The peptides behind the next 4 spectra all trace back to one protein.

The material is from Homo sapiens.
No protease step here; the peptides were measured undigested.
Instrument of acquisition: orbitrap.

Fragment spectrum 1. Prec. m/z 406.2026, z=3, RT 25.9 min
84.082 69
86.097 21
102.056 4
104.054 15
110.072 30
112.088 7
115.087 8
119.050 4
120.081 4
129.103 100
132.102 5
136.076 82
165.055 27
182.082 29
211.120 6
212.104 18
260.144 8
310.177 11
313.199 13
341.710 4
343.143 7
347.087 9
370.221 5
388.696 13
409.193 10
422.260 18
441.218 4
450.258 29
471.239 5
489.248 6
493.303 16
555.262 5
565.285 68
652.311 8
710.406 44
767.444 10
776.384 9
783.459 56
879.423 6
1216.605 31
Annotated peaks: 182.08 (y1), 310.18 (y2), 441.22 (y3), 555.26 (y4), 652.31 (y5), 313.20 (b3), 450.26 (b4), 565.29 (b5), 776.38 (b7), 388.70 (b7^2), 129.10 (a2), 212.10 (int. PN), 260.14 (int. MK), 343.14 (int. PNM), 409.19 (int. RHD), 471.24 (int. PNMK), 84.08 (immonium K-17), 104.05 (immonium M), 110.07 (immonium H), 112.09 (immonium R-17), 136.08 (immonium Y)
Peptide call: GVRHDPNMKY, probability 0.99

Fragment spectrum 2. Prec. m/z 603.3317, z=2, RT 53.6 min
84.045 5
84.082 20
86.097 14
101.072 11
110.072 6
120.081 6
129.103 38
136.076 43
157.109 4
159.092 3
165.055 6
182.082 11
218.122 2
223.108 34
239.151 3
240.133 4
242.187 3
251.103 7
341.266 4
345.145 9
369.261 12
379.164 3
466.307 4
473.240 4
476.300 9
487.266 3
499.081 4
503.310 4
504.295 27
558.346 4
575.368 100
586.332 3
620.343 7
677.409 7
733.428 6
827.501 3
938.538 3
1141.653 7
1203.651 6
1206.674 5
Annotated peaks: 182.08 (y1), 345.15 (y2), 473.24 (y3), 586.33 (y4), 827.50 (y6), 251.10 (b2), 379.16 (b3), 620.34 (b5), 733.43 (b6), 938.54 (y7-17), 223.11 (a2), 84.05 (immonium Q-17), 84.08 (immonium K-17), 86.10 (immonium L/I), 101.07 (immonium Q), 136.08 (immonium Y)
Peptide call: SYQKLLKYY, probability 0.99

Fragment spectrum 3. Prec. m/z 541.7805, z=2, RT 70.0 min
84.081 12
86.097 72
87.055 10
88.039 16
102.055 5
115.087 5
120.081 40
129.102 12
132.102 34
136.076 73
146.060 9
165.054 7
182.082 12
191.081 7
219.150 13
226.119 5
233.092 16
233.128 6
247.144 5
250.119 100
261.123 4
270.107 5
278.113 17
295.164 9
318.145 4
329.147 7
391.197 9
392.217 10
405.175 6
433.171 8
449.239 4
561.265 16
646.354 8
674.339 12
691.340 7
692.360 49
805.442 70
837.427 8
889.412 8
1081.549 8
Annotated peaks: 132.10 (y1), 295.16 (y2), 392.22 (y3), 449.24 (y4), 692.36 (y6), 805.44 (y7), 278.11 (b2), 391.20 (b3), 691.34 (b6), 87.06 (a1), 250.12 (a2), 233.13 (int. PY-28), 261.12 (int. PY), 270.11 (int. DGP), 318.15 (int. GPY), 433.17 (int. DGPY), 84.08 (immonium K-17), 86.10 (immonium L/I), 88.04 (immonium D), 136.08 (immonium Y)
Peptide call: NYLKDGPYI, probability 0.99

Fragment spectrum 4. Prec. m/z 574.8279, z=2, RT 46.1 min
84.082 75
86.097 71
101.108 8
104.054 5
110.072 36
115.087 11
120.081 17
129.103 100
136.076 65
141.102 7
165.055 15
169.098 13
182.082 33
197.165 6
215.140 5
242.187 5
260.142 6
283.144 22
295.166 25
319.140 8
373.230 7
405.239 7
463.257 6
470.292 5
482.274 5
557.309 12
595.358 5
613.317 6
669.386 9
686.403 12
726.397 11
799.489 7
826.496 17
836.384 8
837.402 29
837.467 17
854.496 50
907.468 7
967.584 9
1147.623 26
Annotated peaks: 182.08 (y1), 295.17 (y2), 463.26 (y4), 907.47 (y8), 242.19 (b2), 373.23 (b3), 686.40 (b6), 854.50 (b8), 967.58 (b9), 837.47 (b8-17), 101.11 (a1), 826.50 (a8), 141.10 (int. PA-28), 169.10 (int. PA), 260.14 (int. MK), 283.14 (int. ANP), 84.08 (immonium K-17), 86.10 (immonium L/I), 104.05 (immonium M), 136.08 (immonium Y)
Peptide call: KIMKANPALY, probability 0.99

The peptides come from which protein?
Pre-mRNA-processing-splicing factor 8 (PRPF8, Q6P2Q9).